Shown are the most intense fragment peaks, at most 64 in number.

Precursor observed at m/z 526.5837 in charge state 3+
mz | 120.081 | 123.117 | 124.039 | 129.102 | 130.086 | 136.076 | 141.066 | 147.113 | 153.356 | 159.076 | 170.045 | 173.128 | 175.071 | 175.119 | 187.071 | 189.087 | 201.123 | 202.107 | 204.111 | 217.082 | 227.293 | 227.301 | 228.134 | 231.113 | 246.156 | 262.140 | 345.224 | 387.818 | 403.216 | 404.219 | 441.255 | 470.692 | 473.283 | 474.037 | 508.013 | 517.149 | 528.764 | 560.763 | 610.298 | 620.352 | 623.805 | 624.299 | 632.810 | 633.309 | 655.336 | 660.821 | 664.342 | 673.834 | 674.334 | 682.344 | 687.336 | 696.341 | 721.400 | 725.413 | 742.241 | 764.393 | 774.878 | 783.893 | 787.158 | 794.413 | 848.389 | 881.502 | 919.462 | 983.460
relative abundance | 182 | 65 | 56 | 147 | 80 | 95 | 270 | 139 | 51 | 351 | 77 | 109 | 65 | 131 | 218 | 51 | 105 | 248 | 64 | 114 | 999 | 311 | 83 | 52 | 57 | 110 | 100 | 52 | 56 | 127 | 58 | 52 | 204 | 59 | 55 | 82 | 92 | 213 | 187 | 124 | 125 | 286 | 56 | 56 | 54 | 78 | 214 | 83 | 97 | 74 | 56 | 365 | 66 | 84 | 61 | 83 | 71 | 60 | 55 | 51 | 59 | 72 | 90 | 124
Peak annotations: y12^2 at 696.341; a2 at 159.076; b2 at 187.071; y12-CH4SO^2 at 664.342; y9^2 at 560.763; y4 at 473.283; y10^2 at 610.298; imm(F) at 120.081; y1 at 175.119; y5 at 620.352; y8 at 983.460; y3 at 345.224; y9-CH4SO^2 at 528.764; y8-CH4SO at 919.462; y11^2 at 660.821; y6 at 721.400; y2 at 246.156; y12-H2O^2 at 687.336; b9-H2O^2 at 470.692
ID: GEATVHM[Oxidation]DTFQVAR (almost certain)
Calculated mass: 1576.7304 Da
Matched intensity: 36%
Cleavages seen: 11 of 13
Protein: PTB-containing, cubilin and LRP1-interacting protein (PID1, Q7Z2X4)

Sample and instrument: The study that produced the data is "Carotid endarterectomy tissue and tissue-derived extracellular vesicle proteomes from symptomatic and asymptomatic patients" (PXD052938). This one is from Homo sapiens. The proteins underwent trypsin digestion. Fragmentation by HCD; spectra measured on Orbitrap Exploris 480.